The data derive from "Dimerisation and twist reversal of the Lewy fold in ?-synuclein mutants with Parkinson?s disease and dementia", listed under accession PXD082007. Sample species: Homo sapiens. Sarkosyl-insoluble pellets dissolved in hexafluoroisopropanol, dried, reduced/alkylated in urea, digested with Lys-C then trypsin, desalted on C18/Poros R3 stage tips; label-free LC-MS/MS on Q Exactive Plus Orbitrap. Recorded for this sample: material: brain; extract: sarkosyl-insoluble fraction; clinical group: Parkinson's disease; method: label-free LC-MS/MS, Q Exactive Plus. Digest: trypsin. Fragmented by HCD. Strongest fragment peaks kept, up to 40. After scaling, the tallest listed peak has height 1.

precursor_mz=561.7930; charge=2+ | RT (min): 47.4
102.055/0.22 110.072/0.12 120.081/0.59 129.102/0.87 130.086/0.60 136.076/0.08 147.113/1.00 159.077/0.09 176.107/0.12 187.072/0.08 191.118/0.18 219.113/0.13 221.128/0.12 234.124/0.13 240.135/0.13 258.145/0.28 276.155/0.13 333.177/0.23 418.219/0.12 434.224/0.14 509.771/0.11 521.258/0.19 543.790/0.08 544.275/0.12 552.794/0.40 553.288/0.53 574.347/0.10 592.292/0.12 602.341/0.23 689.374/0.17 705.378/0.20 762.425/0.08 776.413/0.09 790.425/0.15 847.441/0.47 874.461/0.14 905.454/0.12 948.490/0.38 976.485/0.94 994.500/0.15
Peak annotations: {"147.113": "y1 +K", "276.155": "y2 +E", "333.177": "y3 +G", "434.224": "y4 +T", "521.258": "y5 +S", "705.378": "y7 +AL", "418.219": "b3 +NFR", "602.341": "b5 +AL", "689.374": "b6 +S", "790.425": "b7 +T", "847.441": "b8 +G", "976.485": "b9 +E", "129.102": "y1-H2O", "130.086": "y1-NH3", "258.145": "y2-H2O", "234.124": "a2", "574.347": "a5", "762.425": "a7", "948.490": "a9", "552.794": "prec-H2O^2", "553.288": "prec-NH3^2", "159.077": "int TG", "187.072": "int GE", "102.055": "imm(E)", "120.081": "imm(F)"}
Possible peptides:
1. NFRALSTGEK (90%)
Modifications: none
Calculated mass: 1121.5829 Da
Error: -10.2 ppm
Cleavages seen: 6 of 9
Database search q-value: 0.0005
Precursor neutral mass: 1121.571 Da
Specificity: one end was not made by the enzyme
Order taken from the database: N1-R3, A4-L5